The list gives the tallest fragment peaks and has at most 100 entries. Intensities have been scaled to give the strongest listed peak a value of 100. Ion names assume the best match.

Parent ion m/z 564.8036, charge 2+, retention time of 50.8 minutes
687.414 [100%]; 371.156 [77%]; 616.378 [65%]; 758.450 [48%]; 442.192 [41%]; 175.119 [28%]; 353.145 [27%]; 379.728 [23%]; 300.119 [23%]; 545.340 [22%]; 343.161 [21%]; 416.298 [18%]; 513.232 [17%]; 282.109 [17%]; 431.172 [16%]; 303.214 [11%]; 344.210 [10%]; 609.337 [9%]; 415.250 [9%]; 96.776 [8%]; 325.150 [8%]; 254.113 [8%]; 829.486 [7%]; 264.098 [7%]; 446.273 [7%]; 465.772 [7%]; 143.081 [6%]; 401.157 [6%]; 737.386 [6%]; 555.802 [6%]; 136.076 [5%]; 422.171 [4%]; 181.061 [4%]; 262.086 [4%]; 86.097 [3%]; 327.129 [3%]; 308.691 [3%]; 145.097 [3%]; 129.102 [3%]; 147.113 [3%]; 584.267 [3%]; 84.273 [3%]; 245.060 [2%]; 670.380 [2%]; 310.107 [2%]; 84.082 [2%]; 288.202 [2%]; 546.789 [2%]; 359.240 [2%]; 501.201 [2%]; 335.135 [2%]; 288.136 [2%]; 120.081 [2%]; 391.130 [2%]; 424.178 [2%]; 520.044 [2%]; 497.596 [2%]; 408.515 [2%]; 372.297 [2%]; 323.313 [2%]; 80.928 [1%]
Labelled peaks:
- y1 +R, 175.119
- y2 +K, 303.214
- y3 +I, 416.298
- y4 +E, 545.340
- y5 +A, 616.378
- y5^2, 308.691
- y6 +A, 687.414
- y6^2, 344.210
- y7 +A, 758.450
- y7^2, 379.728
- y8 +A, 829.486
- y8^2, 415.250
- y9^2 +T, 465.772
- b3 +[Gln->pyro-Glu]-QST, 300.119
- b4 +A, 371.156
- b5 +A, 442.192
- b6 +A, 513.232
- b7 +A, 584.267
- b2-H2O, 181.061
- b3-H2O, 282.109
- b4-H2O, 353.145
- b5-H2O, 424.178
- a4, 343.161
- precursor-H2O^2, 555.802
- internal AA, 143.081
- imm K-NH3, 84.082
- imm L/I, 86.097
Candidate peptides:
#1 [Gln->pyro-Glu]-QSTAAAAEIKR - confident
Molecular formula: C47H81N15O17
Intensity explained: 82%
Source protein: Methyl-accepting chemotaxis protein I (tsr, P02942)
Residues: 117-127
Species: Escherichia coli

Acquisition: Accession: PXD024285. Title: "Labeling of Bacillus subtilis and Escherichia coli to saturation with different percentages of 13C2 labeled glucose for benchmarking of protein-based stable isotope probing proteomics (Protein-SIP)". The study's record names Escherichia coli and Bacillus subtilis subsp. subtilis 6051-HGW. Cleavage enzyme: trypsin. Setup: Q Exactive Plus, HCD.